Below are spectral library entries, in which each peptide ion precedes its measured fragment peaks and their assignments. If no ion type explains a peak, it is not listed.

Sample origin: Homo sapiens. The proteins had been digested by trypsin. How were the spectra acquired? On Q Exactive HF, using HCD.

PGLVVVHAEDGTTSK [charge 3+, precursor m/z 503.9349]
-----
143.1173; 177 "internal-GL-CO"
147.1124; 396 "y_1"
155.0811; 687 "b_2"
171.1132; 133 "internal-GL"
234.1439; 374 "y_2"
268.1647; 477 "b_3"
270.1805; 388 "internal-GLV"
351.7190; 290 "b_7 2+"
367.2331; 293 "b_4"
369.2502; 235 "internal-GLVV"
466.3020; 381 "b_5"
473.2169; 663 "y_9 2+"
493.2619; 319 "y_5"
522.7475; 258 "y_10 2+"
565.3742; 214 "b_6"
572.2884; 307 "y_11 2+"
608.2808; 170 "y_6"
621.8137; 612 "y_12 2+"
678.3578; 263 "y_13 2+"
706.8731; 955 "y_14 2+"
737.3267; 321 "y_7"
808.3663; 999 "y_8"
945.4158; 730 "y_9"
1044.4900; 208 "y_10"
1143.5721; 173 "y_11"
-----
ID confidence: near certain

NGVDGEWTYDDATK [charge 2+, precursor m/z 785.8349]
-----
144.0773; 135 "a_2"
147.1124; 54 "y_1"
172.0719; 462 "b_2"
248.1587; 82 "y_2"
254.1126; 151 "b_3-NH3"
271.1405; 493 "b_3"
319.1976; 77 "y_3"
386.1675; 56 "b_4"
434.2242; 132 "y_4"
549.2509; 127 "y_5"
555.2037; 124 "b_6-NH3"
712.3148; 262 "y_6"
813.3596; 320 "y_7"
999.4371; 607 "y_8"
1128.4905; 115 "y_9"
1185.4988; 344 "y_10"
1300.5334; 999 "y_11"
-----
ID confidence: near certain

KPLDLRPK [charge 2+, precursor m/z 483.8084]
-----
147.1121; 117 "y_1"
226.1540; 152 "b_2"
244.1660; 114 "y_2"
339.2368; 80 "b_3"
402.2456; 102 "b_7-NH3 2+"
419.7595; 712 "y_7 2+"
474.8035; 246 "prec-H2O 2+"
475.2968; 390 "prec-NH3 2+"
513.3504; 331 "y_4"
628.3766; 269 "y_5"
741.4595; 278 "y_6"
838.5106; 999 "y_7"
-----
ID confidence: near certain

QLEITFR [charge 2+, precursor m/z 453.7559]
-----
158.0930; 35 "y_1-NH3"
175.1192; 298 "y_1"
197.1284; 447 "internal-IT-H2O"
214.1560; 119 "a_2"
215.1381; 64 "internal-IT"
224.1396; 183 "b_2-H2O"
225.1235; 123 "b_2-NH3"
322.1877; 150 "y_2"
353.1796; 88 "b_3-H2O"
354.1688; 87 "b_3-NH3"
423.2356; 763 "y_3"
444.7500; 999 "prec-H2O 2+"
536.3220; 426 "y_4"
647.3450; 103 "y_5-H2O"
665.3608; 785 "y_5"
778.4418; 78 "y_6"
-----
ID confidence: near certain

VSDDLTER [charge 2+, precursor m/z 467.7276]
-----
159.1125; 178 "a_2"
169.0960; 29 "b_2-H2O"
175.1183; 141 "y_1"
187.1074; 146 "b_2"
187.1437; 215 "internal-LT-CO"
215.1379; 71 "internal-LT"
318.0915; 49 "internal-SDD"
405.2092; 92 "y_3"
518.2931; 190 "y_4"
633.3224; 215 "y_5"
748.3469; 532 "y_6"
817.3679; 67 "y_7-H2O"
835.3776; 999 "y_7"
-----
ID confidence: near certain